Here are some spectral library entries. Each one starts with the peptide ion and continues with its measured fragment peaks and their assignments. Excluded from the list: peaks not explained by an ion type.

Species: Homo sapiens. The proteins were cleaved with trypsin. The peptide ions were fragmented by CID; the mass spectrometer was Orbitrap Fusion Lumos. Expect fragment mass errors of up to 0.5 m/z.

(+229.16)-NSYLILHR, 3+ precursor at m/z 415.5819
136.11: 0.093 [immonium Y]
175.15: 0.085 [y1]
213.23: 0.096 [y3++]
269.72: 0.269 [y4++]
294.24: 0.033 [y2-H2O]
297.71: 0.100 [b3++]
312.28: 0.430 [y2]
326.31: 0.135 [y5++]
344.30: 0.022 [b1]
354.23: 0.127 [b4++]
409.75: 0.070 [p-H2O+++]
425.30: 1.000 [y3]
426.28: 0.086 [y3 13C]
431.31: 0.261 [b2]
432.30: 0.022 [b2 13C]
535.92: 0.085 [b7++]
538.40: 0.854 [y4]
539.36: 0.087 [y4 13C]
594.36: 0.743 [b3]
595.36: 0.075 [b3 13C]
651.49: 0.208 [y5]
652.46: 0.030 [y5 13C]
707.46: 0.818 [b4]
708.42: 0.103 [b4 13C]
820.52: 0.178 [b5]
821.47: 0.035 [b5 13C]
933.61: 0.026 [b6]
ID confidence: 99%